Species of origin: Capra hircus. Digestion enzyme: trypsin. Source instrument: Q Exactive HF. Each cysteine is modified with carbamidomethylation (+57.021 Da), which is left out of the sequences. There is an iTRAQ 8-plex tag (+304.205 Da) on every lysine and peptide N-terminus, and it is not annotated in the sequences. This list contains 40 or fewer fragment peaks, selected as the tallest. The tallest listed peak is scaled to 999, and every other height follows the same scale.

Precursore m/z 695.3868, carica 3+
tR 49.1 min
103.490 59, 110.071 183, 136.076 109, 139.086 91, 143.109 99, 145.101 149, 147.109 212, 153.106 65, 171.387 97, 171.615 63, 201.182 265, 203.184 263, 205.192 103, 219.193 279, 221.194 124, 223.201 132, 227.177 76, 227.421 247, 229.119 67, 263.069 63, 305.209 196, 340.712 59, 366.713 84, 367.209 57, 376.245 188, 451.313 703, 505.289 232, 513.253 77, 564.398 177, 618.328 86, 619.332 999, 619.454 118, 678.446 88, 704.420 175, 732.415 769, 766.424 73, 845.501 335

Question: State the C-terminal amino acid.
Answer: Lysine [K].

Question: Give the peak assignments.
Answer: b3 (619.332), b4 (732.415), y1 (451.313), b5 (845.501), b2 (505.289), intact tag (305.209), b1 (376.245), y2 (564.398), a4 (704.420), y3 (678.446), DM[+15.9949] internal (263.069)

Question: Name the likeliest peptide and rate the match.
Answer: AENLLLDADM[+15.9949]NIK
Certainty: 0.99
Competing matches: none